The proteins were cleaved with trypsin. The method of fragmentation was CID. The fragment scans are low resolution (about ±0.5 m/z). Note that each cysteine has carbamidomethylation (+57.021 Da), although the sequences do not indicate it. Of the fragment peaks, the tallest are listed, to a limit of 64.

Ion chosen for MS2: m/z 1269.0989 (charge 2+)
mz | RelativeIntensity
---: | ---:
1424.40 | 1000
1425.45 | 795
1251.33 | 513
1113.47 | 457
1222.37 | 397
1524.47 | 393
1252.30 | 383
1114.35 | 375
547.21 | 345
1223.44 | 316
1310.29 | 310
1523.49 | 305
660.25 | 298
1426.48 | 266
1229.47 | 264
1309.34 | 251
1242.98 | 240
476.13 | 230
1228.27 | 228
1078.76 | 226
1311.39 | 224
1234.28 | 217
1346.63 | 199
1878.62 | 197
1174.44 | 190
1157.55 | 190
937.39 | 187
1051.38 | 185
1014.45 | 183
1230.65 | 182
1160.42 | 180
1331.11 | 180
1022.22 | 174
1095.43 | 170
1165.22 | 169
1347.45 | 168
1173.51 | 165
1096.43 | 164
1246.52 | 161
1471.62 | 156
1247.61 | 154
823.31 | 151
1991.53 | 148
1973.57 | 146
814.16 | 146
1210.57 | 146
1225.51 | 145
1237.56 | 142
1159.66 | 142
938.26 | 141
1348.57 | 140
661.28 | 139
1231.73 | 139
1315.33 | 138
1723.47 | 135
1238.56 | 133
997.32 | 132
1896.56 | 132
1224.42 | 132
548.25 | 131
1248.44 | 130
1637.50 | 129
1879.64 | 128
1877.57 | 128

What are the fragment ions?
- 476.13: y4
- 547.21: y5
- 660.25: y6
- 823.31: y7
- 937.39: y8
- 1051.38: y9
- 1165.22: y10
- 1222.37: y11
- 1309.34: y12
- 1424.40: y13
- 1523.49: y14
- 1723.47: y16
- 814.16: b7
- 1014.45: b9
- 1113.47: b10
- 1228.27: b11
- 1315.33: b12
- 1877.57: b17
- 1878.62: y18-17
- 1095.43: b10-18
- 1973.57: b18-17
- 548.25: y5 13C
- 661.28: y6 13C
- 938.26: y8 13C
- 1114.35: b10 13C
- 1223.44: y11 13C
- 1425.45: y13 13C
- 1879.64: y18-17 13C

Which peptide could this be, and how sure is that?
AFYIFGDSLVDSGNNNYLATEAR, confident

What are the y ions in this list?
y4, y5, y6, y7, y8, y9, y10, y11, y12, y13, y14 and y16.

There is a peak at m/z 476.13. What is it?
m/z 476.13 represents y4, namely the last 4 residues (TEAR), charge 1+.